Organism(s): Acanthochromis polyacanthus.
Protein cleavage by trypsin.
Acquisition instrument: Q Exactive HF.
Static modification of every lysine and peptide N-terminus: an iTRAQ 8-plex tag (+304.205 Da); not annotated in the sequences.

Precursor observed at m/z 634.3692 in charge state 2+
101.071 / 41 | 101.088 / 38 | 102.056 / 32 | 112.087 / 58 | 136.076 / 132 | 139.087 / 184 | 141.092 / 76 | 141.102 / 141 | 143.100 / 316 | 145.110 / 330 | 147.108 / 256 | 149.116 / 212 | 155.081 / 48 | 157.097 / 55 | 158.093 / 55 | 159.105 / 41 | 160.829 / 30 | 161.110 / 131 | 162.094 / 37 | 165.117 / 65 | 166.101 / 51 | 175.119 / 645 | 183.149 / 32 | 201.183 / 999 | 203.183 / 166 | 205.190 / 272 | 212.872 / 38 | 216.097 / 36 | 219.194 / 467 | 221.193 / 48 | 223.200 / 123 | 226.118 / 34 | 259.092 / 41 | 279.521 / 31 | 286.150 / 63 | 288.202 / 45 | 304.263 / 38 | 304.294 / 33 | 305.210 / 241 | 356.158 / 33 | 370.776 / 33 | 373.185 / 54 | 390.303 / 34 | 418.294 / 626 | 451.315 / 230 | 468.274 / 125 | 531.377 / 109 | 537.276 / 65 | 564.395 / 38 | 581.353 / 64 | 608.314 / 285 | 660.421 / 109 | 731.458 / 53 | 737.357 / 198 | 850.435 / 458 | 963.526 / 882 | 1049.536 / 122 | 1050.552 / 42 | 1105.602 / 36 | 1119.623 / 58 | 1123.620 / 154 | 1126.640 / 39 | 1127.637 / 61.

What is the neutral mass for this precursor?
1266.724 Da, calculated as (m/z − 1.00728) × 2.

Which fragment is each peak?
imm(Q) = 101.07, imm(E) = 102.06, imm(R-NH3) = 112.09, y1-NH3 = 158.09, y1 = 175.12, y2-NH3 = 286.15, tag ion = 305.21, y3-NH3 = 373.19, a1 = 390.30, b1 = 418.29, b2 = 531.38, y4 = 537.28, y5 = 608.31, b3 = 660.42, b4 = 731.46, y6 = 737.36, y7 = 850.44

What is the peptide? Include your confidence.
{"LIEAFSQR": "99%"}

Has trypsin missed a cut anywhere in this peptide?
No, none.

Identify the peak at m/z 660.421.
The identity of the m/z 660.421 peak is b3: the first 3 residues (LIE), charge 1+.

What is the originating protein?
IQ motif and Sec7 domain ArfGEF 1 (A0A3Q1ETW9), residues 650 to 657 (not unique: other genes encoding it, 8).